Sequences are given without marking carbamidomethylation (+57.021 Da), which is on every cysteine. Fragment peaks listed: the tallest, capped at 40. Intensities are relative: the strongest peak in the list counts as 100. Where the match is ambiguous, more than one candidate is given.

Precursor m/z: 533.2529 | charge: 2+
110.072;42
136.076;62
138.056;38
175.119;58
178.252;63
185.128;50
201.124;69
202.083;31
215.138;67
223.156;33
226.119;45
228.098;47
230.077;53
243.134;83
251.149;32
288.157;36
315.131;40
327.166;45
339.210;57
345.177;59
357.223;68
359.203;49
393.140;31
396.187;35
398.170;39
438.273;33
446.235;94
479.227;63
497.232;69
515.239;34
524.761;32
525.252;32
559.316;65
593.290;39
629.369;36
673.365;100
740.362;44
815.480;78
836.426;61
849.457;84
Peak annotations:
- 175.119: y1
- 359.203: y3
- 446.235: y4
- 559.316: y5
- 673.365: y6
- 836.426: y7
- 230.077: b2
- 393.140: b3
- 202.083: a2
- 136.076: immonium Y
What it could be: {"NDYNLSPSR": "confident"}
Monoisotopic mass: 1064.4887 Da
Matched intensity: 29%
Bond coverage: 6 of 8
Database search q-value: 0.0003
Source protein: site-specific DNA-methyltransferase (adenine-specific) (Moth_1672, Q2RHW5)
Residues: 459-467
Protein's organism: Moorella thermoacetica
Measured neutral mass: 1064.491 Da
Order taken from the database: N1-D2, P7-S8

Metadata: Origin (species): Moorella thermoacetica ATCC 39073. Conditions of this sample: strain: ATCC 39073. Enzyme: trypsin. Mass spectrometer: Orbitrap Fusion Lumos. Fragmentation method: HCD.